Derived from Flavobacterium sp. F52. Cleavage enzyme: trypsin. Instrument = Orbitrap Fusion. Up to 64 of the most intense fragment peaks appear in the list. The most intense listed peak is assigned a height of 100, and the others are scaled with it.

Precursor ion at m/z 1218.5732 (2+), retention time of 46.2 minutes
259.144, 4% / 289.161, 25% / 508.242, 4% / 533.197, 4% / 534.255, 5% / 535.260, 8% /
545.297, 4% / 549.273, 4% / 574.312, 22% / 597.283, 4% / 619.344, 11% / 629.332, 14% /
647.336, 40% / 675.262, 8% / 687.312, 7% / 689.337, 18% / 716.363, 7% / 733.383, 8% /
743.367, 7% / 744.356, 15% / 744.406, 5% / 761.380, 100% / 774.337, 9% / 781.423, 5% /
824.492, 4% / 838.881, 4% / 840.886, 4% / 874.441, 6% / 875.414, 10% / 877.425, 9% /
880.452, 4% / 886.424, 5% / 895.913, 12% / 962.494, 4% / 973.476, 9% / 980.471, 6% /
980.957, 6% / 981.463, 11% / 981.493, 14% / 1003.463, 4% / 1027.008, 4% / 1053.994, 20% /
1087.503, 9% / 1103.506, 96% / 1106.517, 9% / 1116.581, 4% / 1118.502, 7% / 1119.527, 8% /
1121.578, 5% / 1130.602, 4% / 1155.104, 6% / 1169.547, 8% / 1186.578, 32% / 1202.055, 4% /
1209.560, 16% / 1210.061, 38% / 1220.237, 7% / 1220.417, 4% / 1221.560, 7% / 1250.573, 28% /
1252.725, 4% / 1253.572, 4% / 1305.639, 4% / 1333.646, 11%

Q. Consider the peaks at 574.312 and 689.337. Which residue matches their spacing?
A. Between the peaks lies a gap of 115.025, matching aspartate (D), for which the residue mass is 115.027.

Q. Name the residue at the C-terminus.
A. Arginine, written R.

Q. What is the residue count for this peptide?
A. Number of residues: 21.

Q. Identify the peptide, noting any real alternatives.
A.
1) VTEFGINPDNVFPMWDWVGGR, probability 99%

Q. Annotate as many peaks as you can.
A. 761.380 = b7, 1103.506 = y9, 647.336 = b6, 1210.061 = precursor-NH3 2+, 1186.578 = b11, 1250.573 = y10, 289.161 = y3, 574.312 = y5, 1053.994 = y18 2+, 689.337 = y6, 1209.560 = precursor-H2O 2+, 744.356 = b7-NH3, 629.332 = b6-H2O, 1333.646 = b12, 619.344 = a6, 875.414 = y7, 1087.503 = b10, 733.383 = a7, 1169.547 = b11-NH3, 743.367 = b7-H2O, 1118.502 = y19 2+, 980.471 = y17 2+, 534.255 = b5, 1305.639 = a12

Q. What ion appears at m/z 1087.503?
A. The identity of the m/z 1087.503 peak is b10: the first 10 residues (VTEFGINPDN), charge 1+.

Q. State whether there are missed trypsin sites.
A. Count: 0.